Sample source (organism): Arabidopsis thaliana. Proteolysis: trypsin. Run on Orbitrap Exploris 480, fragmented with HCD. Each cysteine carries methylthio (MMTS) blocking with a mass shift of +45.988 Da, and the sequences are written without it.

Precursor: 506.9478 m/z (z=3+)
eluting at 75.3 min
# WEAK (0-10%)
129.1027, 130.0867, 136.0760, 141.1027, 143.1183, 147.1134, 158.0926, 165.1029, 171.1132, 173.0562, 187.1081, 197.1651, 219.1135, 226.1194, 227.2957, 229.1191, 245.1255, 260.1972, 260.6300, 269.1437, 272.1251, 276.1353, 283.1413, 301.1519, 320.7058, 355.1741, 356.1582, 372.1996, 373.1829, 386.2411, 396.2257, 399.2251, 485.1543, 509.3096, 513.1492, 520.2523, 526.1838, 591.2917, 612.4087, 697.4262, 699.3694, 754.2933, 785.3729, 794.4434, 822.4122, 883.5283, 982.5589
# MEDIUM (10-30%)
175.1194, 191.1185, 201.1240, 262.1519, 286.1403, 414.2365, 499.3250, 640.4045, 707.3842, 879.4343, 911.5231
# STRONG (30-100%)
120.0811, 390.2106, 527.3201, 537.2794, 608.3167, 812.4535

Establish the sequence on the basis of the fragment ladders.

Precursor record: m/z 506.9478 | charge 3+ | neutral mass 1517.822 Da.

Take water plus a proton (19.018) as the start and read the y series from the C-terminus:
y1 175.1194: +156.1016 = R
y2 262.1519: +87.0325 = S
y3 390.2106: +128.0587 = Q
y4 537.2794: +147.0688 = F
y5 608.3167: +71.0373 = A
y6 707.3842: +99.0675 = V
y7 822.4122: +115.0280 = D
y8 879.4343: +57.0221 = G
What is left from the last y ion to MH+: 639.39 = a stretch of undetermined residues

b series, N-terminal residue first, counted from a proton (1.007):
b 301.1519: +300.1446 = a stretch of undetermined residues
b 414.2365: +113.0846 = L/I
b 527.3201: +113.0836 = L/I
b 640.4045: +113.0844 = L/I
b 697.4262: +57.0217 = G
b 812.4535: +115.0273 = D
b 911.5231: +99.0696 = V
b 982.5589: +71.0358 = A

Together the steps give <300.1446>LLLGDVAFQSR, with each open stretch written as its mass. Leu and Ile weigh the same, so both are written L.

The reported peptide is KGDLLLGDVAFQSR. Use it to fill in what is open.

Gap 300.1446 -> KGD (300.143)
Peptide mass: 1517.820 Da (calculated).

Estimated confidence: near certain, 99%
Labelled peaks: 120.0811 imm. F | 143.1183 LG-CO internal | 158.0926 y1-NH3 | 171.1132 LG internal | 173.0562 GD internal | 175.1194 y1 | 191.1185 AF-CO internal | 201.1240 DL-CO internal | 219.1135 AF internal | 229.1191 DL internal | 245.1255 y2-NH3 | 260.6300 y4-NH3++ | 262.1519 y2 | 269.1437 y4++ | 272.1251 GDV internal | 276.1353 FQ internal | 283.1413 b3-H2O | 286.1403 GDL internal | 301.1519 b3 | 320.7058 b6++ | 372.1996 y3-H2O | 373.1829 y3-NH3 | 386.2411 a4 | 390.2106 y3 | 396.2257 b4-H2O | 399.2251 GDLL internal | 414.2365 b4 | 499.3250 a5 | 509.3096 b5-H2O | 520.2523 y4-NH3 | 527.3201 b5 | 537.2794 y4 | 591.2917 y5-NH3 | 608.3167 y5 | 612.4087 a6 | 640.4045 b6 | 697.4262 b7 | 707.3842 y6 | 794.4434 b8-H2O | 812.4535 b8 | 822.4122 y7 | 879.4343 y8 | 883.5283 a9 | 911.5231 b9 | 982.5589 b10